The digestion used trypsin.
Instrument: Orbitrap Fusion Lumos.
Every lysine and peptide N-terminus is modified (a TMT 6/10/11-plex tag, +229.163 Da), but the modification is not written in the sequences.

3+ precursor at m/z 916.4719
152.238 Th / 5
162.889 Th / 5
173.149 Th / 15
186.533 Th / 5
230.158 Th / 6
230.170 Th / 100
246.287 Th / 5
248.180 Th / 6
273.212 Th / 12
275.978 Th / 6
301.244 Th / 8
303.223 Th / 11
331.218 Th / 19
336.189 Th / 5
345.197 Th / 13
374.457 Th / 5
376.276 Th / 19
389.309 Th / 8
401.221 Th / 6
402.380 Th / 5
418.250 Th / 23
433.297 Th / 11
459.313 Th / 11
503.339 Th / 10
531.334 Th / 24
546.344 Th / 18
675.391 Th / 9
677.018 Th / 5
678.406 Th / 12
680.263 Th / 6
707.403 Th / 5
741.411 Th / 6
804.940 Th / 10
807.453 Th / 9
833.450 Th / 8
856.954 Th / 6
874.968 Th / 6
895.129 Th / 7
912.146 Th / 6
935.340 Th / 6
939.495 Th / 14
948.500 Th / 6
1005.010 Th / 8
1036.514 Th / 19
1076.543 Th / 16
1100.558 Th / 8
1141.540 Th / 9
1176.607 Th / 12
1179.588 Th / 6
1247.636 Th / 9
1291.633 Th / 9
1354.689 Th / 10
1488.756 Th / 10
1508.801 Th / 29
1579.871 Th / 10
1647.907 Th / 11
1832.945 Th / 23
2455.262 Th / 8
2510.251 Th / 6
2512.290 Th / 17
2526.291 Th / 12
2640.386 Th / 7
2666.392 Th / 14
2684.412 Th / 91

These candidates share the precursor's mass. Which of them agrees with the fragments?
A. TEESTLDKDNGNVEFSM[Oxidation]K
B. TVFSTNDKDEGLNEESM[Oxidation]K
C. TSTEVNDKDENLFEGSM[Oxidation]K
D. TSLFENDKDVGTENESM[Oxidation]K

Choose D, TSLFENDKDVGTENESM[Oxidation]K. The counts of b and y ions that match are 2 for A, 3 for B, 3 for C and 9 for D.

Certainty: 99%
Peak assignments: 376.276 y1; 331.218 b1; 418.250 b2; 531.334 b3; 678.406 b4; 807.453 b5; 1036.514 b7; 1508.801 b9; 1005.010 b14++; 459.313 y2-CH4SO; 546.344 y3-CH4SO; 675.391 y4-CH4SO; 1076.543 y8-CH4SO; 1647.907 y11-CH4SO; 303.223 a1; 503.339 a3; 230.170 whole tag